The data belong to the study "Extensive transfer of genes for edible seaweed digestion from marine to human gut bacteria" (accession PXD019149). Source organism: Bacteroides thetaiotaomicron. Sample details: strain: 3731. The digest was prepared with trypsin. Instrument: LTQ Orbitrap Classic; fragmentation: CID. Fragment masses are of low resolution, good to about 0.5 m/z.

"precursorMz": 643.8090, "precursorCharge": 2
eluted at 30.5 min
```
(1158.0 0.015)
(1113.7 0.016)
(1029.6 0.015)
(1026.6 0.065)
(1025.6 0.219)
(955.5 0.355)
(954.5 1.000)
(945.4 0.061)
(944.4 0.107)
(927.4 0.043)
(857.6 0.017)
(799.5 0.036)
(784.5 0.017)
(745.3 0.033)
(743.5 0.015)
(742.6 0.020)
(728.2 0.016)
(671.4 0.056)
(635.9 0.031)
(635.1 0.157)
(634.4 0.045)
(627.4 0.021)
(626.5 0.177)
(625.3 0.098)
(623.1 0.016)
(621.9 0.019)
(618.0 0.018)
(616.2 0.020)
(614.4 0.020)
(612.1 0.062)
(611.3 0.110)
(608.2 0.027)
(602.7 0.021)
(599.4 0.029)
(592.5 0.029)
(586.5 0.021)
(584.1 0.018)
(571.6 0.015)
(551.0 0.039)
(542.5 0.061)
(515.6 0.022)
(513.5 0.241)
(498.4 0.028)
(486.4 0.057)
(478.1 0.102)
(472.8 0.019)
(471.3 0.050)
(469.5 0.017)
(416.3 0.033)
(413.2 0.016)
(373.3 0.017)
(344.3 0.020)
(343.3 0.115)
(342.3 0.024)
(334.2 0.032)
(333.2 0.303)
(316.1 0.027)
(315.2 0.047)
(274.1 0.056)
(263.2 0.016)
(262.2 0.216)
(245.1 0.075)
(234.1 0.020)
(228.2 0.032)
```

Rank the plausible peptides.
NFAPDAEAQPAR (very strong)

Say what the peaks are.
954.5 y9 | 955.5 y9 isotope | 333.2 b3 | 513.5 y10²⁺ | 1025.6 y10 | 262.2 b2 | 635.1 prec-H2O²⁺ | 343.3 y3 | 944.4 b9 | 478.1 y9²⁺ | 245.1 b2-NH3 | 1026.6 y10 isotope | 945.4 b9 isotope | 542.5 y5 | 671.4 y6 | 471.3 y4 | 315.2 b3-H2O | 927.4 b9-NH3 | 799.5 b8-NH3 | 745.3 b7 | 228.2 y2-H2O | 599.4 b6-NH3 | 742.6 y7

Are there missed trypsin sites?
Count: 0.

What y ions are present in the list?
y3, y4, y5, y6, y7, y9 and y10.

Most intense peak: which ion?
Peak at m/z 954.5, assigned y9: the last 9 residues (PDAEAQPAR), charge 1+.

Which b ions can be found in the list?
b2, b3, b7 and b9.